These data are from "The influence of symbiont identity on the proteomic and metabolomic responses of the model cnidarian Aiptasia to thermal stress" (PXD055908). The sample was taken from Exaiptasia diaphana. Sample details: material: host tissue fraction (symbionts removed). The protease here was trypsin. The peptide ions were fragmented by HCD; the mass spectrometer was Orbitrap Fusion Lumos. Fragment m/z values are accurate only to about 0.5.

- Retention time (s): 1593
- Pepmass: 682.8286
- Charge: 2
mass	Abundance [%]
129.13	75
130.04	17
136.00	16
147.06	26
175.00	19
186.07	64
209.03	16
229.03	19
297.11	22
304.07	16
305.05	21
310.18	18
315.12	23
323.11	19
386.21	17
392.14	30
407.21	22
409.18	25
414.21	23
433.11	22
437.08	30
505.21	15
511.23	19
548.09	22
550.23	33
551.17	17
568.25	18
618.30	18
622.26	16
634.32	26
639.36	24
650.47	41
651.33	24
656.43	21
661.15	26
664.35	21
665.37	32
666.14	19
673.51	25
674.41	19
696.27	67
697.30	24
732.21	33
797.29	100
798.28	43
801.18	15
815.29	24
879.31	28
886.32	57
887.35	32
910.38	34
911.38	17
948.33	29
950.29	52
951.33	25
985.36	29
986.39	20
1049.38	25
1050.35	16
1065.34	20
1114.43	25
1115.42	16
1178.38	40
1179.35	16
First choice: EPNNLTGQNSYK (confidence 99%)
Formula: C57H89N17O22; Mass error: +4.3 ppm; Source protein: Large ribosomal subunit protein eL28 (A0A913Y6Q7); Residues: 28-39; Order not shown by the fragments: P2-N4, N9-S10
What each peak is:
  797.29 y7
  129.13 y1-H2O
  696.27 y6
  950.29 b9-H2O
  798.28 y7 13C
  910.38 y8
  550.23 b5-H2O
  437.08 b4-H2O
  147.06 y1
  697.30 y6 13C
  639.36 y5
  511.23 y4
  323.11 b3-H2O
  310.18 y2
  618.30 y11++
  568.25 b5
  911.38 y8 13C
  622.26 y5-NH3
  209.03 b2-H2O
  136.00 immonium Y